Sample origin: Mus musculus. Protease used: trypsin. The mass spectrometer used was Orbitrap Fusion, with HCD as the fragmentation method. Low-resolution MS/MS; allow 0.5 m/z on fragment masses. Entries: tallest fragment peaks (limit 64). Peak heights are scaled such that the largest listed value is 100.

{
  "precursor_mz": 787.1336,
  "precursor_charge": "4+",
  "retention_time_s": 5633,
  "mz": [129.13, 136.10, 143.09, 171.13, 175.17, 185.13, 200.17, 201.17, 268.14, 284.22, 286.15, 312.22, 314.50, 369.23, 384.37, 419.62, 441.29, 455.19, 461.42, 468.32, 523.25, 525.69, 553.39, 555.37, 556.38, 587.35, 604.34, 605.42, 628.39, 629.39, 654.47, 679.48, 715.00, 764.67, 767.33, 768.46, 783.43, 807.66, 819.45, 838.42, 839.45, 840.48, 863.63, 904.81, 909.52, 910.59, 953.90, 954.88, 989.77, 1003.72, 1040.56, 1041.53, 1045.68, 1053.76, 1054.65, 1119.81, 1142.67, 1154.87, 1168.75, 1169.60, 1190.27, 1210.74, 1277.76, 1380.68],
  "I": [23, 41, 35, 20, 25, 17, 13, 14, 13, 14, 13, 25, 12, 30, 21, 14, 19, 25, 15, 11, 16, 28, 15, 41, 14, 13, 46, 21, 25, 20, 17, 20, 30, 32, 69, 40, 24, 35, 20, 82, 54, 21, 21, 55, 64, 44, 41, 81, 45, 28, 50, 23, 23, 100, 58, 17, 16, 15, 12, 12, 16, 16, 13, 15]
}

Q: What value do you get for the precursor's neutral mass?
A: M = (m/z − 1.00728) × 4 = 3144.505 Da.

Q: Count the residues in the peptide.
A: 28 residues long.

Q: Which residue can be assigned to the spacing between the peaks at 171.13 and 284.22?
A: The peaks are 113.09 apart, matching leucine or isoleucine (L/I) with residue mass 113.08.

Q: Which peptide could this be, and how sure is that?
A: GLLSELLHNCDGQLKGEVAQMAAYYEHR
Conf.: 99%

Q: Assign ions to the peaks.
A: [(175.17, "y(1) +R"), (312.22, "y(2) +H"), (441.29, "y(3) +E"), (604.34, "y(4) +Y"), (767.33, "y(5) +Y"), (384.37, "y(5)^2"), (838.42, "y(6) +A"), (909.52, "y(7) +A"), (1040.56, "y(8) +M"), (1210.74, "y(21)^2"), (807.66, "y(21)^3"), (954.88, "y(25)^3"), (171.13, "b(2) +GL"), (284.22, "b(3) +L"), (863.63, "b(8)"), (1380.68, "b(13)"), (904.81, "b(17)^2"), (953.90, "b(18)^2 +V"), (989.77, "b(19)^2 +A"), (1053.76, "b(20)^2 +Q"), (1154.87, "b(22)^2 +MA"), (1190.27, "b(23)^2 +A"), (587.35, "y(4)-NH3"), (143.09, "a(2)"), (136.10, "Imm-Y"), (605.42, "y(4) isotope"), (768.46, "y(5) isotope"), (839.45, "y(6) isotope"), (910.59, "y(7) isotope"), (1041.53, "y(8) isotope")]

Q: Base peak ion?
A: The signal at m/z 1053.76 corresponds to b(20)^2, namely the first 20 residues (GLLSELLHNCDGQLKGEVAQ), charge 2+.

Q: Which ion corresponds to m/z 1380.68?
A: That's b(13) at m/z 1380.68, in other words the first 13 residues (GLLSELLHNCDGQ), charge 1+.